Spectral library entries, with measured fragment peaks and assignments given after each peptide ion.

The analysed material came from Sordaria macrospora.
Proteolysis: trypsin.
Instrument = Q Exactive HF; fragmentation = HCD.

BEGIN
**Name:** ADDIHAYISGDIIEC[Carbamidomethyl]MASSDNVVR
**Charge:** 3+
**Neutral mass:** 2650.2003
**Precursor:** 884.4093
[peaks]
1. {198.8768, 14}
2. {202.0128, 13}
3. {260.0898, 16}
4. {305.0933, 52}
5. {487.2980, 28} "y_4"
6. {623.2691, 17} "b_6"
7. {689.3563, 27} "y_6"
8. {776.3921, 94} "y_7"
9. {777.3840, 20}
10. {786.3351, 21} "b_7"
11. {847.4276, 78} "y_8"
12. {899.4123, 19} "b_8"
13. {978.4637, 46} "y_9"
14. {1138.4904, 53} "y_10"
15. {1158.5138, 100} "b_11"
16. {1267.5400, 64} "y_11"
17. {1271.5837, 51} "b_12"
18. {1334.1299, 18}
19. {1632.8312, 15}
20. {1807.2568, 15}
END
Chance of being right: 0.99